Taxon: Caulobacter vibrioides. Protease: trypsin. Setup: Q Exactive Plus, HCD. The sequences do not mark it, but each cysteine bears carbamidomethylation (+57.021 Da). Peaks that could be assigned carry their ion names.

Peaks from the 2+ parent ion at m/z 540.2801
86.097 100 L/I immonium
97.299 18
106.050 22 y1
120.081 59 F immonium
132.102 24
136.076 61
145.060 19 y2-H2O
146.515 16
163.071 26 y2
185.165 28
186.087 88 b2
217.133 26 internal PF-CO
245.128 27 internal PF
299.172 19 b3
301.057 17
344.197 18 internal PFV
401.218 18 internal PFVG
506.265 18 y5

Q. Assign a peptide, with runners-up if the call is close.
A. ANLFQPFVGS, probability 0.99

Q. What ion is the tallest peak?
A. m/z 86.097 is identified as L/I immonium, representing the immonium ion of leucine or isoleucine.

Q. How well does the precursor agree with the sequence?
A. The theoretical value, m/z 540.2796, yields a relative error of +0.8 ppm.

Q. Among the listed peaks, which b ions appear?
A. b2 and b3.

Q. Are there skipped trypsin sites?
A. There are none.